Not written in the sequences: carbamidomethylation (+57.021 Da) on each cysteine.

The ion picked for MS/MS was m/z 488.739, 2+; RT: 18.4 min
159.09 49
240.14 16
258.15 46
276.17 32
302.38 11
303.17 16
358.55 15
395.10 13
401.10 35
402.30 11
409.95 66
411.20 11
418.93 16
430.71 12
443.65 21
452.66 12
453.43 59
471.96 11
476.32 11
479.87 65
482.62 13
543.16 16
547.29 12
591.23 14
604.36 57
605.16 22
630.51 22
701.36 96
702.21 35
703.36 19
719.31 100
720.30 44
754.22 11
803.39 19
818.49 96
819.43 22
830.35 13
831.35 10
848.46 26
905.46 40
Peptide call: ASVDGRDEK
P(correct): 99%
Elemental formula: C38H65N13O17
Monoisotopic mass: 975.4621 Da
Cleavages seen: 7 of 8
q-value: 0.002
Observed mass: 975.463 Da
Ion assignments:
mz,ion
276.17,y2 +EK
547.29,y4 +RD
604.36,y5 +G
719.31,y6 +D
818.49,y7 +V
409.95,y7^2
905.46,y8 +S
453.43,y8^2
159.09,b2 +AS
258.15,b3 +V
701.36,b7
830.35,b8 +E
240.14,b3-H2O
479.87,prec-H2O^2
605.16,y5 iso1
702.21,b7 iso1
720.30,y6 iso1
819.43,y7 iso1

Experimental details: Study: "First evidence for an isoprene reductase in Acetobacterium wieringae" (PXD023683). Conditions of this sample: organism: enrichment culture (Acetobacterium wieringae and Comamonas sp.); material: cells; medium: H2/bicarbonate minimal medium; treatment: isoprene; time: 10 days. Protein cleavage by trypsin. Instrument: Orbitrap Fusion Lumos, HCD. Expect fragment mass errors of up to 0.5 m/z.